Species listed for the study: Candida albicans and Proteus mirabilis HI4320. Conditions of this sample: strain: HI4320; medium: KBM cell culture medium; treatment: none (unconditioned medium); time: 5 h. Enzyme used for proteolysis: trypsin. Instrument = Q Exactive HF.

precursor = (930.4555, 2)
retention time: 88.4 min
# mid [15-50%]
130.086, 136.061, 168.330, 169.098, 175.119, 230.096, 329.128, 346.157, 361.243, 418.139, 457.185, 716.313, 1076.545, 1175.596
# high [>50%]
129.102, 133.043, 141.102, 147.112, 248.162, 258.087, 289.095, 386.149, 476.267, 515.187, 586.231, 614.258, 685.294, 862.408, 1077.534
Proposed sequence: APC[Carbamidomethyl]QEVVLTGDDVDLTK
Probability correct: 0.99
Mods: carbamidomethylation on C3
Explained intensity: 79%
Cleavages seen: 11 of 16
Source protein: 3-octaprenyl-4-hydroxybenzoate carboxy-lyase (ubiD, B4EWD9)
Species: Proteus mirabilis
Order not shown by the fragments: A1-P2, L8-T9, G10-V13
Identified fragments: 147.112 [y1 +K], 248.162 [y2 +T], 361.243 [y3 +L], 476.267 [y4 +D], 862.408 [y8], 1076.545 [y10 +LT], 1175.596 [y11 +V], 169.098 [b2 +AP], 329.128 [b3 +C[Carbamidomethyl]], 457.185 [b4 +Q], 586.231 [b5 +E], 685.294 [b6 +V], 129.102 [y1-H2O], 130.086 [y1-NH3], 141.102 [a2], 289.095 [internal C[Carbamidomethyl]Q], 386.149 [internal PC[Carbamidomethyl]Q], 418.139 [internal C[Carbamidomethyl]QE], 515.187 [internal PC[Carbamidomethyl]QE], 614.258 [internal PC[Carbamidomethyl]QEV], 133.043 [imm C(cam)]